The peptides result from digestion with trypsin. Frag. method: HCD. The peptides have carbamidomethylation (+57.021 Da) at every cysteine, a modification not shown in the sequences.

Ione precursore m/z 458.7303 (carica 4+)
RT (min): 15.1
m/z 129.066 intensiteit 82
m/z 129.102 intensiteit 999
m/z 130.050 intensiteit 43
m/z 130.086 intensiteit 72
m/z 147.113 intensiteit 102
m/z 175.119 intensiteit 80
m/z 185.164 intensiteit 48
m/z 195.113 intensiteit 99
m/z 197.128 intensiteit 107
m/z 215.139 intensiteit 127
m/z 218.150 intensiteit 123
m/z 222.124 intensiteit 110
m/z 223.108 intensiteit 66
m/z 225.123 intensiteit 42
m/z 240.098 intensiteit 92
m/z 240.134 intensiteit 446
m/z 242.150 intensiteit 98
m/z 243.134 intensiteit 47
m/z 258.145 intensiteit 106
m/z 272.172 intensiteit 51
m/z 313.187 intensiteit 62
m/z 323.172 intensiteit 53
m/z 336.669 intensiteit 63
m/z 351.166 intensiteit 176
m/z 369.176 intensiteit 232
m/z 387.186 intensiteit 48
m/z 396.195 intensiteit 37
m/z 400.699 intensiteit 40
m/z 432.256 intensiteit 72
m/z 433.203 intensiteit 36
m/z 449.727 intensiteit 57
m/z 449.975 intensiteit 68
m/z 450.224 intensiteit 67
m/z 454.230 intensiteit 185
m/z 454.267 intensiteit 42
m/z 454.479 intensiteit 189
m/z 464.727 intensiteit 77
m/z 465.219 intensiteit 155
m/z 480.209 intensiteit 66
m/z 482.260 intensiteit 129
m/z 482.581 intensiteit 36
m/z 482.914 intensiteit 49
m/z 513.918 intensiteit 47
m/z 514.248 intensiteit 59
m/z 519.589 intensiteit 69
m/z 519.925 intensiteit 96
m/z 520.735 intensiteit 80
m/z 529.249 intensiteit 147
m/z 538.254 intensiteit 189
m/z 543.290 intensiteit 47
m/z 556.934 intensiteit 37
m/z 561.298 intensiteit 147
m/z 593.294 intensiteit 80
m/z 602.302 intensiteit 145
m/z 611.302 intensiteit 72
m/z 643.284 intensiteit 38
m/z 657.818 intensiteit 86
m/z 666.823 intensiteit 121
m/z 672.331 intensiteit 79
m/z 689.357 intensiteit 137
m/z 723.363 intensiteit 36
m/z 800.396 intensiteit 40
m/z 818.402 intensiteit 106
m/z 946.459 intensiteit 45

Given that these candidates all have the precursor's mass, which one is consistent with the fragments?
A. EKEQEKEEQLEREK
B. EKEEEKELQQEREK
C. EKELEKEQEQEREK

C
The matched b and y ions number 8 for A, 9 for B and 14 for C.

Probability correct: 99%
Fragment matches:
y1-H2O 129.102
y1-NH3 130.086
y1 147.113
internal EL-CO 215.139
internal EL-H2O 225.123
b2-H2O 240.134
internal EL 243.134
b2 258.145
y5-NH3++ 336.669
b3-H2O 369.176
b3 387.186
y6-H2O++ 400.699
y3 432.256
parent-H2O++++ 454.230
parent-NH3++++ 454.479
y7-H2O++ 464.727
y7-NH3++ 465.219
b4-H2O 482.260
y11+++ 482.581
y11+++ isotope 482.914
b12+++ 519.589
b12+++ isotope 519.925
y8-H2O++ 529.249
y8++ 538.254
y4-H2O 543.290
y4 561.298
y9-H2O++ 593.294
y9++ 602.302
b5-H2O 611.302
y10-H2O++ 657.818
y10++ 666.823
y5-NH3 672.331
y5 689.357
y11++ 723.363
y6-H2O 800.396
y6 818.402
y7 946.459